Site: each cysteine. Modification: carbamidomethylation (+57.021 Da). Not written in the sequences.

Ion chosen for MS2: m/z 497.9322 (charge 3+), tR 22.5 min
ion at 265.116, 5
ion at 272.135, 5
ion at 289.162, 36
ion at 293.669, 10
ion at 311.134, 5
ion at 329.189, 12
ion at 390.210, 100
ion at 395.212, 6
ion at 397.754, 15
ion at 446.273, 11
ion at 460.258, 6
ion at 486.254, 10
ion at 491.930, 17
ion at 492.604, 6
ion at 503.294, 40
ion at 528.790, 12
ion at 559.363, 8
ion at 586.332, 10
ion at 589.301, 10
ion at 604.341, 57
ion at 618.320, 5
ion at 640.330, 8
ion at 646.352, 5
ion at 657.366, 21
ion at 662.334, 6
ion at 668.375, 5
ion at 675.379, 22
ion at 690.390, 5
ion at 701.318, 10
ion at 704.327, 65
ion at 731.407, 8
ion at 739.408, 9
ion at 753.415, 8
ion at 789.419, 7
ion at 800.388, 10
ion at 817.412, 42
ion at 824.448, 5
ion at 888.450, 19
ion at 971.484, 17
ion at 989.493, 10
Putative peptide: KAM[Oxidation]LEDIATLTGGR [very strong, 99%]
Formula: C62H110N18O22S | Calculated mass: 1490.7763 Da | Matched intensity: 81% | Cleavages seen: 8 of 13 | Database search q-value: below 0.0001 | Source protein: Chaperonin GroEL 2 (groEL2, Q1D2S1) | Taxon: Myxococcus xanthus | Neutral mass: 1490.775 Da
Fragment matches: y3-NH3 at 272.135 | y3 at 289.162 | y6-H2O²⁺ at 293.669 | y7-H2O²⁺ at 329.189 | y4 at 390.210 | b4 at 460.258 | prec-H2O³⁺ at 491.930 | y5 at 503.294 | y6-H2O at 586.332 | b5 at 589.301 | y6 at 604.341 | b6-CH4SO at 640.330 | y7-H2O at 657.366 | y7 at 675.379 | b6 at 704.327 | b7-CH4SO at 753.415 | a7 at 789.419 | b7-NH3 at 800.388 | b7 at 817.412 | b8-CH4SO at 824.448 | b8 at 888.450 | b9-H2O at 971.484 | b9 at 989.493

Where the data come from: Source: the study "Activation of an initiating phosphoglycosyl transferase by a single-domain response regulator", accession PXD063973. Organism of origin: Myxococcus xanthus DK 1622. Experimental condition: strain: DK1622 background; material: cells. For digestion, trypsin was used. Peptides were fragmented with HCD and the spectra were recorded on Orbitrap Exploris 480.